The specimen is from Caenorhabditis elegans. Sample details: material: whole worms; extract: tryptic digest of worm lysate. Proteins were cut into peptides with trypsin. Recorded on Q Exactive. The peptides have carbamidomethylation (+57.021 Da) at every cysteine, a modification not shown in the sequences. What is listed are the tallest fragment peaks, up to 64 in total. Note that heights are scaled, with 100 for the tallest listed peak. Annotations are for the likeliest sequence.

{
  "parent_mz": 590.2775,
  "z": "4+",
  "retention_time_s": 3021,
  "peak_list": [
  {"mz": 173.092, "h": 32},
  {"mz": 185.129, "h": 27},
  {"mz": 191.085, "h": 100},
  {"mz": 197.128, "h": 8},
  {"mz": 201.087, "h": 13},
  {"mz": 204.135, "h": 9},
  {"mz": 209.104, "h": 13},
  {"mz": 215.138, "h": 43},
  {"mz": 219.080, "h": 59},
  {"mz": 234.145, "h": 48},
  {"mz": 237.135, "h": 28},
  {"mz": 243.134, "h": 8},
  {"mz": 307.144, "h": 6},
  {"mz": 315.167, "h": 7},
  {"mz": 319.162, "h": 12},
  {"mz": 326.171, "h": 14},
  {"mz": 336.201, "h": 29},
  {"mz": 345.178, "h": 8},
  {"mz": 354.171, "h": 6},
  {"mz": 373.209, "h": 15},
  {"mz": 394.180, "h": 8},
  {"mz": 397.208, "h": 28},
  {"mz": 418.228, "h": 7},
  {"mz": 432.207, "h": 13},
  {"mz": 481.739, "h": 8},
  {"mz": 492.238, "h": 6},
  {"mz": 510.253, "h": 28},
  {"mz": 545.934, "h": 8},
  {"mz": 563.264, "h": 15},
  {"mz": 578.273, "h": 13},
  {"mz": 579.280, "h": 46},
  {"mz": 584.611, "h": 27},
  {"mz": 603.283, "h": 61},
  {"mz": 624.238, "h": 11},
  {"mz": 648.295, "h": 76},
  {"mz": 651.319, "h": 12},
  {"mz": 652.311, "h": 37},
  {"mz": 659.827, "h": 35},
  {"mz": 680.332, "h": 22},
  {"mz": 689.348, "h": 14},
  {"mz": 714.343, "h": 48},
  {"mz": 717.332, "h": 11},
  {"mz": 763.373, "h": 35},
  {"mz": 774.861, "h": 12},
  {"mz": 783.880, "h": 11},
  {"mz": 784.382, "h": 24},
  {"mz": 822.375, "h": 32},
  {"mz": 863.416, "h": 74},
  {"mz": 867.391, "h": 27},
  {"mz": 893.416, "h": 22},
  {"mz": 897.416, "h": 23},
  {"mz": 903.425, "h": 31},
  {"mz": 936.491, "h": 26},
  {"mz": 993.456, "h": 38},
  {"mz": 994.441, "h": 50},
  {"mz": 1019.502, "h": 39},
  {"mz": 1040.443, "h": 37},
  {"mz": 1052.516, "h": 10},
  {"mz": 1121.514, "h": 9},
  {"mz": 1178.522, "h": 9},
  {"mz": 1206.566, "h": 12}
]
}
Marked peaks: 234.145 -> y2 +SK, 492.238 -> y4 +EE, 563.264 -> y5 +A, 863.416 -> y8 +GDK, 432.207 -> y8^2, 481.739 -> y9^2 +V, 1019.502 -> y10 +G, 510.253 -> y10^2, 603.283 -> y12^2 +GE, 659.827 -> y13^2 +L, 717.332 -> y14^2 +D, 774.861 -> y15^2 +D, 867.391 -> y17^2 +GQ, 219.080 -> b2 +SM, 1040.443 -> b10, 345.178 -> y3-18, 173.092 -> y3-18^2, 651.319 -> y13-17^2, 191.085 -> a2, 201.087 -> AE internal, 209.104 -> HA internal, 237.135 -> VH internal, 315.167 -> DKA internal, 336.201 -> VVH internal, 394.180 -> HAGQ internal
Interpretation: SMVVHAGQDDLGEGVGDKAEESK (prob. 99%)
Modifications: none
Chemical formula: C96H156N28O39S
Calculated monoisotopic mass: 2357.0805 Da
Mass error: +0.2 ppm
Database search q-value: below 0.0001
Protein match: Superoxide dismutase [Cu-Zn] (sod-1, P34697)
Residues: 138-160
Precursor neutral mass: 2357.081 Da